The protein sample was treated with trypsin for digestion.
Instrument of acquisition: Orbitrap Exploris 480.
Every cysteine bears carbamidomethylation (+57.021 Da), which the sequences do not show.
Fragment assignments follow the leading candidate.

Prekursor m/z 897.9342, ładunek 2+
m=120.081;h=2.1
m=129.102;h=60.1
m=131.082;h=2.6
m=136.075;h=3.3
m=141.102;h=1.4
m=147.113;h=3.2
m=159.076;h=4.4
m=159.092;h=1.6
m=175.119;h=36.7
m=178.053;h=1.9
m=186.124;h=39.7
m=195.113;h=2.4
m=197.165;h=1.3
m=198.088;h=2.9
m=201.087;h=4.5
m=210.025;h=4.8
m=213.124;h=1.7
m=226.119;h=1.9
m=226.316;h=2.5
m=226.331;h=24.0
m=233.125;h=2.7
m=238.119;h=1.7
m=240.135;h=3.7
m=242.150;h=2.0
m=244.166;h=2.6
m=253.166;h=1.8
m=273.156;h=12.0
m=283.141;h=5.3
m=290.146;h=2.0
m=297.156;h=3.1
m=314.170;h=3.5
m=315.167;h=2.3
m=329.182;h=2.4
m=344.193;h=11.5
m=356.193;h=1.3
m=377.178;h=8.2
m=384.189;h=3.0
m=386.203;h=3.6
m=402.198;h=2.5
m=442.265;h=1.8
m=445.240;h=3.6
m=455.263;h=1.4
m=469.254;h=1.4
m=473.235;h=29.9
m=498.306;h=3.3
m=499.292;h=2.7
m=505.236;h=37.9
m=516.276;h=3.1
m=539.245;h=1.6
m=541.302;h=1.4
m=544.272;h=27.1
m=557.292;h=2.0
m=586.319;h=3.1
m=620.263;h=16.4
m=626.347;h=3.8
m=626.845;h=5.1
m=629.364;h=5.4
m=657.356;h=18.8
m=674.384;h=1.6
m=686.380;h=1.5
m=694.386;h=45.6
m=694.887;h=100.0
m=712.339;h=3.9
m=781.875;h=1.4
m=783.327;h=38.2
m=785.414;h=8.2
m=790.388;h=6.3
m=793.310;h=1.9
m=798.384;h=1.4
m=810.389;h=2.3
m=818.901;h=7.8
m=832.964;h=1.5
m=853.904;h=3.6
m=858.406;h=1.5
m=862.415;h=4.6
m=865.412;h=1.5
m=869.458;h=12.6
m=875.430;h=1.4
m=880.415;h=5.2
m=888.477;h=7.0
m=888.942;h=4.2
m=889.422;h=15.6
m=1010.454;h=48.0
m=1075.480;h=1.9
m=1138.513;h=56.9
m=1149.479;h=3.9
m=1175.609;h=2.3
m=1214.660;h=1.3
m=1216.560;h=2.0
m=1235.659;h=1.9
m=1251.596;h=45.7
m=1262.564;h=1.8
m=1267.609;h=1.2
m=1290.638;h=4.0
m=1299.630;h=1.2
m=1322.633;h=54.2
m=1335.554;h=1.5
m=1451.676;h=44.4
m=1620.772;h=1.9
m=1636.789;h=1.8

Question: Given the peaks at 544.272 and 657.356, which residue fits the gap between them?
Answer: Gap: 113.084 | Match: leucine or isoleucine (L/I) | Residue mass: 113.084

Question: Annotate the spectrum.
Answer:
mz,ion
131.082,a2
136.075,immonium Y
159.076,b2
175.119,y1
186.124,internal GK
198.088,b3-H2O
201.087,internal EA
242.150,internal LQ
273.156,internal SGK
290.146,y2
297.156,internal GKE-H2O
314.170,internal EAL
315.167,internal GKE
329.182,internal KEA
344.193,b4
356.193,internal LQN
377.178,y3
386.203,internal GKEA
402.198,internal SGKE
442.265,internal KEAL
445.240,a5
473.235,b5
505.236,y4
516.276,a6
544.272,b6
620.263,y5
629.364,a7
657.356,b7
781.875,y13-NH3^2
783.327,y6
785.414,b8
790.388,y13^2
810.389,y14-NH3^2
818.901,y14^2
853.904,y15-NH3^2
862.415,y15^2
889.422,parent-NH3^2
1010.454,y8
1138.513,y9
1175.609,b11
1251.596,y10
1290.638,b12
1322.633,y11
1451.676,y12
1636.789,y14

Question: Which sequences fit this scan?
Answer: ASGKEALQNIYDQSDR
ID confidence: near certain, 99%

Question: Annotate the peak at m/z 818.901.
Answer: The ion observed at m/z 818.901 is y14^2. It represents the last 14 residues (GKEALQNIYDQSDR), charge 2+.

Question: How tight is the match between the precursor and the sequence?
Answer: theoretical_mz=897.9345; error=-0.3 ppm.

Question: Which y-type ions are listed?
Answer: y1, y2, y3, y4, y5, y6, y8, y9, y10, y11, y12, y13, y14 and y15.